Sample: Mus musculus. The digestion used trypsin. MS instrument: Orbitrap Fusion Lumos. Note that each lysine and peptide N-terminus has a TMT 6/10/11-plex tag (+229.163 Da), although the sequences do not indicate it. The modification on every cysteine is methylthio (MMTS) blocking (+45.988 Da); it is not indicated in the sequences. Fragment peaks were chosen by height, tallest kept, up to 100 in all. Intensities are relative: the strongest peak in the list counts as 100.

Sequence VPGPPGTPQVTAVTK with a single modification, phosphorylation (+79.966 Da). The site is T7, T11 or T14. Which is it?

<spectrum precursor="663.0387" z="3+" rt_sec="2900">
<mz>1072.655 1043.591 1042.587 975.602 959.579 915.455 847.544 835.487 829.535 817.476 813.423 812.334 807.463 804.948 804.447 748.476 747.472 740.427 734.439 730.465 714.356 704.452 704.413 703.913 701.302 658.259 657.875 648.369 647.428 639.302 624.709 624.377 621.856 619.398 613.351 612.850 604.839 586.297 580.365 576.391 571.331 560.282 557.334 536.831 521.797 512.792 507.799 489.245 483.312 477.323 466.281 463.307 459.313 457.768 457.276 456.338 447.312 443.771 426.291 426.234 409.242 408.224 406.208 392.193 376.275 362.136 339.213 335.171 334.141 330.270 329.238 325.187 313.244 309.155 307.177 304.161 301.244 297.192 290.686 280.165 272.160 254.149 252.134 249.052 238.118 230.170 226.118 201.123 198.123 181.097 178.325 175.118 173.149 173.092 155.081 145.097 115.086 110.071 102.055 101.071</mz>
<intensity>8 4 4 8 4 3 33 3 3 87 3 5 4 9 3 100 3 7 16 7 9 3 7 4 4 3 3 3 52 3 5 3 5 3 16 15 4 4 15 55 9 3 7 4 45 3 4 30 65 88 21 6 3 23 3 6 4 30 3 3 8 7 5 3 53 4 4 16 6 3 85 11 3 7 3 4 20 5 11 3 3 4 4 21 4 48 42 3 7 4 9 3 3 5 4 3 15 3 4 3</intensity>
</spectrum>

Assigned site T7: VPGPPGT(+79.97)PQVTAVTK. With the modification on T7 there is a fit to y5 at 748.476, y6 at 847.544 and y8 at 1072.655; with it on T11 there is not. Ion(s) y2 at 477.323, y3 at 576.391 and y5 at 748.476: match for T7, no match for T14.

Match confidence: 0.99
Annotated peaks:
y1 376.275
y2 477.323
y3 576.391
y4 647.428
y5 748.476
y6 847.544
y7 975.602
y8 1072.655
y8(2+) 536.831
b1 329.238
b2 426.291
b3 483.312
b4 580.365
b6 734.439
b7 915.455
y2-H2O 459.313
y5-H2O 730.465
y6-H2O 829.535
y12-H3PO4(2+) 703.913
b7-H3PO4 817.476
b9-H3PO4 1042.587
a1 301.244
internal TA-CO 145.097
internal PG 155.081
internal TA 173.092
internal PQ-CO 198.123
internal VT 201.123
internal PQ 226.118
internal PGP 252.134
internal VTA-H2O 254.149
internal VTA 272.160
internal GPPG 309.155
internal PQV 325.187
internal PGPPG 406.208
internal PQVT 426.234
internal PPGT(+79.97)PQ 658.259
Q immonium 101.071
tag ion 230.170
b9-H3PO4 M+1 1043.591